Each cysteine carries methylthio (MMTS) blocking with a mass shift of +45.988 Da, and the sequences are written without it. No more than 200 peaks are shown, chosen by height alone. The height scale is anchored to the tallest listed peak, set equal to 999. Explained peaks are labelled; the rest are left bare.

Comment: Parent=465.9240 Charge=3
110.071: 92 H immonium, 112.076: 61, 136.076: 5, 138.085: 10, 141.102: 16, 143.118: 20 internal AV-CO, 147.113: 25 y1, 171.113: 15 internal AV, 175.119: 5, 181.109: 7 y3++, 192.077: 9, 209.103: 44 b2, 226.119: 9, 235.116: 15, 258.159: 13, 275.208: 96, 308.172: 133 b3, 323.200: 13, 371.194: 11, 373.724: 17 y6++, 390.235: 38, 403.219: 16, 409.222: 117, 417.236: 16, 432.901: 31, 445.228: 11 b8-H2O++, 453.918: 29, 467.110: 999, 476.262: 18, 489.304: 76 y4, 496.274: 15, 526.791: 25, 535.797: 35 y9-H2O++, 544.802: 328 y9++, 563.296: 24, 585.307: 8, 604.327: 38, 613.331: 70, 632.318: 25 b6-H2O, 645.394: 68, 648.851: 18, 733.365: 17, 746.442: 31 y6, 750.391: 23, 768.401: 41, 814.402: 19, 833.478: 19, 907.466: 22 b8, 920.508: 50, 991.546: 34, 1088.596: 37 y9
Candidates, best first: {"HAVINDQ[+0.9840]KKDVK": "probable"}
Modifications: deamidation on Q7 | Share of listed intensity explained: 32% | Backbone bonds with an ion: 6 of 11 | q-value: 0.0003 | Protein match: 2-oxoglutarate dehydrogenase, mitochondrial (POCTA_138.1.T0130061, A0A8S1SJS5) | Measured neutral mass: 1394.750 Da | Order not shown by the fragments: H1-A2, I4-D6, Q7-K8, D10-V11

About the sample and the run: Proteolysis: trypsin. Instrument for these spectra: LTQ Orbitrap Elite.